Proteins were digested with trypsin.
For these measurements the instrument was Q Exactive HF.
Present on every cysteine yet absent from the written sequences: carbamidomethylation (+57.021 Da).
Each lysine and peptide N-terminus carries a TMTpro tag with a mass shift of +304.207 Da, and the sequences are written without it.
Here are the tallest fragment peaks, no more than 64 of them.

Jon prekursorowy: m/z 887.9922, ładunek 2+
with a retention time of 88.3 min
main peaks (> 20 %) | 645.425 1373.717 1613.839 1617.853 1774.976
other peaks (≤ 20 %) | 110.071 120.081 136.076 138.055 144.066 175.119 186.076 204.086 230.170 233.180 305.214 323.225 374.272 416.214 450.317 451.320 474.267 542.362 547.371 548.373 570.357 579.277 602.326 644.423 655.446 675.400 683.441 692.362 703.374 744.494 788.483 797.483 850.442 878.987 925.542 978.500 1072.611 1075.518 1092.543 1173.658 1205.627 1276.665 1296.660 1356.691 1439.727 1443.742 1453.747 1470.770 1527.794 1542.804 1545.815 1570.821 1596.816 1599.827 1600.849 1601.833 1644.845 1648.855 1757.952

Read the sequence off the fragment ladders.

For the precursor at m/z 887.9922 in charge state 2+, the neutral mass is 1773.970 Da.

The y ions, taken from the C-terminus, build up from water plus a proton (19.018):
y1 175.119: +156.101 = R
y 474.267: +299.148 = possibly L/I + W
y 602.326: +128.059 = Q
y 703.374: +101.048 = T
y 850.442: +147.068 = F
y 978.500: +128.058 = Q
y 1092.543: +114.043 = N
y 1205.627: +113.084 = L/I
y 1276.665: +71.038 = A
y 1373.717: +97.052 = P
The gap from the last y ion to the whole peptide (MH+) is 401.26, which corresponds to P with the terminal +304.21

b ladder, read from the N-terminal end, beginning with a proton (1.007):
b 570.357: +569.350 = a gap, not read here
b 683.441: +113.084 = L/I
b 797.483: +114.042 = N
b 925.542: +128.059 = Q
b 1072.611: +147.069 = F
b 1173.658: +101.047 = T

These steps get as far as PPALNQFTQ<299.148>R, leaving the gaps open. L is written for L/I.

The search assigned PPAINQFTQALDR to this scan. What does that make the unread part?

299.148 Da is ALD, whose residues add up to 299.148.
The whole peptide comes to 1773.970 Da, against 1773.970 measured.

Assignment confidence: secure
Fragment matches: 120.081: F immonium, 175.119: y(1), 305.214: intact tag, 374.272: a(1), 474.267: y(4), 542.362: a(3), 570.357: b(3), 602.326: y(5), 655.446: a(4), 683.441: b(4), 703.374: y(6), 797.483: b(5), 850.442: y(7), 878.987: prec-H2O^2+, 925.542: b(6), 978.500: y(8), 1072.611: b(7), 1075.518: y(9)-NH3, 1092.543: y(9), 1173.658: b(8), 1205.627: y(10), 1276.665: y(11), 1356.691: y(12)-NH3, 1373.717: y(12), 1774.976: prec